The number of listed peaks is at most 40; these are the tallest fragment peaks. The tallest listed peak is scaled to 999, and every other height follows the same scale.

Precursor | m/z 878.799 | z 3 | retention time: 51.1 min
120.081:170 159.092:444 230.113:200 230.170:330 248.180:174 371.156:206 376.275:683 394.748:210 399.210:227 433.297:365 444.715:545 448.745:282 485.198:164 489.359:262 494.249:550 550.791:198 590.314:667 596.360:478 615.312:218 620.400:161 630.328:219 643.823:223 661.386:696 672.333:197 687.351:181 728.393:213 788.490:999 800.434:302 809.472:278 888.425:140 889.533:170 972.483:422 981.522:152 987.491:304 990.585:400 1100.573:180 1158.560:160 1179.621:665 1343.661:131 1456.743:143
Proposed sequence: [TMT6plex]-N[Deamidated]DVAGLGDWTQTGVTTPAMLK[TMT6plex]
Match probability: 95%
Monoisotopic mass: 2633.3776 Da
Share of listed intensity explained: 39%
Bonds covered: 11 of 20
Observed mass: 2633.375 Da
Residues the ladder does not order: N1-A4, G7-D8, T10-V14, P17-A18
Fragment annotation: Imm-W 159.092, tag ion 230.170, y(1) 376.275, y(5)(2+) 394.748, y(2) 489.359, y(3) 620.400, b(4) 630.328, b(5) 687.351, y(5) 788.490, b(6) 800.434, y(6) 889.533, b(8) 972.483, y(7) 990.585, b(9) 1158.560

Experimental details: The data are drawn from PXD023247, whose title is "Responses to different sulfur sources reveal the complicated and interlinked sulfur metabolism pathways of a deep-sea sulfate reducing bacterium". The sample derives from Oceanidesulfovibrio marinus. Experimental condition: run type: fraction series; strain: CS1; material: cells. Digest: trypsin. The mass spectrometer used was Q Exactive Plus, with HCD as the fragmentation method.